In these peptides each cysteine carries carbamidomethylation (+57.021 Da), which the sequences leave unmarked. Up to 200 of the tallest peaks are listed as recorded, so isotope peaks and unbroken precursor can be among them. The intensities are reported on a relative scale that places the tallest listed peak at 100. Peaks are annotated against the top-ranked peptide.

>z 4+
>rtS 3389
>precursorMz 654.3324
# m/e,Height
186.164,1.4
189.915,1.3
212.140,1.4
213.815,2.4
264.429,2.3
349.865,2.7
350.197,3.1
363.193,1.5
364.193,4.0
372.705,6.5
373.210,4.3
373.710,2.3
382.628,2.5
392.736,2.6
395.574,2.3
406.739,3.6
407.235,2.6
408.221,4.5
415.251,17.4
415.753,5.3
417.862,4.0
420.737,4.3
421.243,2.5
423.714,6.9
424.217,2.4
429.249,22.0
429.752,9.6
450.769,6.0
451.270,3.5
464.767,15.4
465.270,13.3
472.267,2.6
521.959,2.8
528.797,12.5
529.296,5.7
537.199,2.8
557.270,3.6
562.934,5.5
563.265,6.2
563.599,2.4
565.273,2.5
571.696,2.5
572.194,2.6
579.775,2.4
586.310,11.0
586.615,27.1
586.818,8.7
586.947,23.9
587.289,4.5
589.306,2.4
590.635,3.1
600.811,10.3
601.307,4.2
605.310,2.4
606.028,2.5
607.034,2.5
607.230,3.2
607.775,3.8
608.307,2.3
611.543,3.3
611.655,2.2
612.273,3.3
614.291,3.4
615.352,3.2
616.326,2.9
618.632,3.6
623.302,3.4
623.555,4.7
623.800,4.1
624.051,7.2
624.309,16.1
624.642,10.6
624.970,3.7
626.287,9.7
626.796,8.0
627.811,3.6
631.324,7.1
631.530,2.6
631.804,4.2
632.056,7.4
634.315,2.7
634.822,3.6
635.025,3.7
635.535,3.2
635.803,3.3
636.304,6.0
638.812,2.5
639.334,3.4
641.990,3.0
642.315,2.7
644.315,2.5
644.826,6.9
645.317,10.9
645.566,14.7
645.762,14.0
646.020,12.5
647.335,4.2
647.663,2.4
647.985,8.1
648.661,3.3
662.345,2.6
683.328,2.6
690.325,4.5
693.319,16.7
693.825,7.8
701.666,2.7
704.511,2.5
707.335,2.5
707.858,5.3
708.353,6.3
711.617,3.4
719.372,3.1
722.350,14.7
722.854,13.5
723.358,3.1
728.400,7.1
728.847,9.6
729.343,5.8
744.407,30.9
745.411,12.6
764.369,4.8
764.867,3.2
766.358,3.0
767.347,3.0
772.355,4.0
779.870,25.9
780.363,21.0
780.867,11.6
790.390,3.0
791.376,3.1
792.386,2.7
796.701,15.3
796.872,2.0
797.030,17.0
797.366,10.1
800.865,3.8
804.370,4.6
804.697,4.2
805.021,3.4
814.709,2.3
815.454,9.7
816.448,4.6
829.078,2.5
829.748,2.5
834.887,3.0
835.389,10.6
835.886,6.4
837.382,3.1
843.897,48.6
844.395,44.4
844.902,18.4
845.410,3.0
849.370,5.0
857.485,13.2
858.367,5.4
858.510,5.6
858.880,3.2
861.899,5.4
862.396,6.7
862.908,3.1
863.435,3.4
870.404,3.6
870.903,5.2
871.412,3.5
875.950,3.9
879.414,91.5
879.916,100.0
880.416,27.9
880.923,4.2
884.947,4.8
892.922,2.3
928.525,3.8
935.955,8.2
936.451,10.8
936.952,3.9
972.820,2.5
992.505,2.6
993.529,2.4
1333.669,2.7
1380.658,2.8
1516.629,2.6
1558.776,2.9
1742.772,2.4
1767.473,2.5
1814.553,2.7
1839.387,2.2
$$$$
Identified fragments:
  722.350 y12^2
  779.870 y13^2 +D
  843.897 y14^2 +Q
  562.934 y14^3
  605.310 b5
  408.221 b7^2 +LP
  928.525 b8 +I
  464.767 b8^2
  528.797 b9^2 +Q
  586.310 b10^2 +D
  834.887 y14-H2O^2
  835.389 y14-NH3^2
  587.289 b5-H2O
  465.270 b8^2 M+1
  529.296 b9^2 M+1
  563.265 y14^3 M+1
  563.599 y14^3 M+2
  722.854 y12^2 M+1
  723.358 y12^2 M+2
  835.886 y14-NH3^2 M+1
  844.395 y14^2 M+1
  844.902 y14^2 M+2
  845.410 y14^2 M+3
Sequence: DYRLGLPIQDYCAGLQKLYGDR
Confidence in the match: 60%

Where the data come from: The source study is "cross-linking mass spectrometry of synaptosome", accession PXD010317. The material is from Mus musculus. Experimental condition: run type: fraction series; strain: C57BL/6; material: cerebellum; extract: synaptosome fraction; treatment: DSSO cross-linking; fraction: SCX fraction 17. Proteolysis: trypsin. Measured on LTQ Orbitrap Elite (CID).